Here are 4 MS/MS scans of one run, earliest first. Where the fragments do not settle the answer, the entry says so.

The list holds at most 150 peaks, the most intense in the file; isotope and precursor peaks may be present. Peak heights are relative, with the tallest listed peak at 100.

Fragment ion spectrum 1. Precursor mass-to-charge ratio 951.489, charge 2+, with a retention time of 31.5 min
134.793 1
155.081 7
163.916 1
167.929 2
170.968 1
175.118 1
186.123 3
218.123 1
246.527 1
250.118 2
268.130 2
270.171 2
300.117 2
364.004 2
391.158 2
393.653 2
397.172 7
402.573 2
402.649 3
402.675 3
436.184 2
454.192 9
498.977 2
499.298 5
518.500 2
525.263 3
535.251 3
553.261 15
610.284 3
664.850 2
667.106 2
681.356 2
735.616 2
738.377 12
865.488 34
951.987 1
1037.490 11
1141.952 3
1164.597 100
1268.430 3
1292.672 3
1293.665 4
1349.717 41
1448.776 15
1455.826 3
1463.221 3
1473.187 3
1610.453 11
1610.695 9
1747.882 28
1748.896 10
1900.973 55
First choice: GPP[Oxidation]GEVGKP[Oxidation]GEP[Oxidation]GPVGPIGR
Confidence: less likely
Annotation: 155.081 (b(2)); 175.118 (y(1)); 186.123 (internal-GK); 250.118 (b(3)-H2O); 268.130 (b(3)); 300.117 (internal-P[Oxidation]GE); 397.172 (internal-PP[Oxidation]GE); 436.184 (b(5)-H2O); 454.192 (b(5)); 499.298 (y(5)); 525.263 (a(6)); 535.251 (b(6)-H2O); 553.261 (b(6)); 610.284 (b(7)); 738.377 (b(8)); 865.488 (y(9)); 1037.490 (b(11)); 1164.597 (y(12)); 1349.717 (y(14)); 1448.776 (y(15)); 1747.882 (y(18)); 1748.896 (y(18) isotope)

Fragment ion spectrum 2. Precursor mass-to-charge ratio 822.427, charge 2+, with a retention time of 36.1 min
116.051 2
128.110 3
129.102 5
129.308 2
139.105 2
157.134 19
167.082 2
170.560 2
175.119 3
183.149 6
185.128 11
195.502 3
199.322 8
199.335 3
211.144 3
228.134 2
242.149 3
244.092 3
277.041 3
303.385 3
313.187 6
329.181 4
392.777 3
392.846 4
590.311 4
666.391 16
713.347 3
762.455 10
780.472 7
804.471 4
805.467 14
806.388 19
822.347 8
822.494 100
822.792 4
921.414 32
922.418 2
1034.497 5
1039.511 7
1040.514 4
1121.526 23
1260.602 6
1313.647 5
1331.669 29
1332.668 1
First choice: AIQPISIN[Deamidated]SEGKEEK
Confidence: almost certain
Backbone bonds with an ion: 7 of 14
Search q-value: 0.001
Annotation: 129.102 (y(1)-H2O); 157.134 (a(2)); 183.149 (internal-PI-CO); 185.128 (b(2)); 211.144 (internal-PI); 242.149 (internal-IQ); 313.187 (b(3)); 590.311 (y(5)); 806.388 (y(7)); 921.414 (y(8)); 922.418 (y(8) isotope); 1034.497 (y(9)); 1121.526 (y(10)); 1313.647 (y(12)-H2O); 1331.669 (y(12)); 1332.668 (y(12) isotope)

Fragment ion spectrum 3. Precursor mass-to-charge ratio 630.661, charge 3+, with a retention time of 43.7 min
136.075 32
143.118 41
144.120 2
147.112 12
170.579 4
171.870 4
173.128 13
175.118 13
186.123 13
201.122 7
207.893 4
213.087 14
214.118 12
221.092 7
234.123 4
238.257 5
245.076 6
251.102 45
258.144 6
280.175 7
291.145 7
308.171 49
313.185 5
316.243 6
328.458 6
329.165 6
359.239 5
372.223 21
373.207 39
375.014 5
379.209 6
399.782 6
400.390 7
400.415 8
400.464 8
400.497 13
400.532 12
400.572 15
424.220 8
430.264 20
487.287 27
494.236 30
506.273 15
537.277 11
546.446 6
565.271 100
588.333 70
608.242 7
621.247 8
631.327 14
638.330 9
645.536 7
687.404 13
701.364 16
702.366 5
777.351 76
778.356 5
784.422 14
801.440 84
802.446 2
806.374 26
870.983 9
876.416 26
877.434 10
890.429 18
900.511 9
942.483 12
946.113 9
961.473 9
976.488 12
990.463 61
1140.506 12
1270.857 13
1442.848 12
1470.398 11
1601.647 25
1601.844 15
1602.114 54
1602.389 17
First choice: [Carbamidomethyl]-LHADAPDVNVNVTGPSVK
Confidence: less likely
Alternatives: LH[Carbamidomethyl]ADAPDVNVNVTGPSVK, less likely
Too few site-determining ions to place the modification firmly.
Annotation, taking the likeliest candidate: 143.118 (a(1)); 144.120 (a(1) isotope); 147.112 (y(1)); 173.128 (internal-VT-CO); 186.123 (internal-VN-CO); 201.122 (internal-VT); 213.087 (internal-PD); 214.118 (internal-VN); 258.144 (internal-VTG); 280.175 (a(2)); 308.171 (b(2)); 313.185 (internal-VNV); 379.209 (b(3)); 430.264 (y(4)); 487.287 (y(5)); 494.236 (b(4)); 537.277 (a(5)); 565.271 (b(5)); 588.333 (y(6)); 687.404 (y(7)); 777.351 (b(7)); 778.356 (b(7) isotope); 784.422 (y(8)-NH3); 801.440 (y(8)); 802.446 (y(8) isotope); 876.416 (b(8)); 900.511 (y(9)); 990.463 (b(9))

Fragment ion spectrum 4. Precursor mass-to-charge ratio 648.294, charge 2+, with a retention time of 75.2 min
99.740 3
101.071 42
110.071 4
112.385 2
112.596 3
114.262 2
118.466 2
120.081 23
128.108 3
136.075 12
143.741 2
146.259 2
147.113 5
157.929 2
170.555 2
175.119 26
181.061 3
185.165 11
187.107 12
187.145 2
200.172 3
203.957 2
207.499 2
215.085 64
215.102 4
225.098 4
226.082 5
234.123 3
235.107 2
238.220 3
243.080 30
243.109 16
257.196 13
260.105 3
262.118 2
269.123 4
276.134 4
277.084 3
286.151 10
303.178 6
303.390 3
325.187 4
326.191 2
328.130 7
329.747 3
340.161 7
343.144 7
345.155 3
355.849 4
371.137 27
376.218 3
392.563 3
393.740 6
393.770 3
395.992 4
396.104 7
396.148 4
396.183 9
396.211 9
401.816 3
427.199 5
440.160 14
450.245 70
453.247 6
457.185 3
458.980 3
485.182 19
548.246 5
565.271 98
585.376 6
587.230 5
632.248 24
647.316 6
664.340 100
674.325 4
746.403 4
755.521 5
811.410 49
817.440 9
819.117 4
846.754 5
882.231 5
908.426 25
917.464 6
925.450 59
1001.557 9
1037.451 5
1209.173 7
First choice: C[Pyro-carbamidomethyl]VQNFVDFQR
Confidence: more likely than not
Annotation: 101.071 (immonium Q); 120.081 (immonium F); 175.119 (y(1)); 187.107 (internal-VD-CO); 215.085 (a(2)); 215.102 (internal-VD); 234.123 (internal-NF-CO); 243.080 (b(2)); 243.109 (internal-QN); 262.118 (internal-NF); 276.134 (internal-FQ); 286.151 (y(2)-NH3); 303.178 (y(2)); 343.144 (a(3)); 371.137 (b(3)); 450.245 (y(3)); 457.185 (a(4)); 485.182 (b(4)); 548.246 (y(4)-NH3); 565.271 (y(4)); 632.248 (b(5)); 664.340 (y(5)); 811.410 (y(6)); 908.426 (y(7)-NH3); 925.450 (y(7))

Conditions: Species of origin: Schistosoma mansoni. Sample details: material: esophageal fragment of adult worm; time: adult, 45 days after mouse infection. Peptides were produced with trypsin as the protease. Instrument | Q Exactive HF.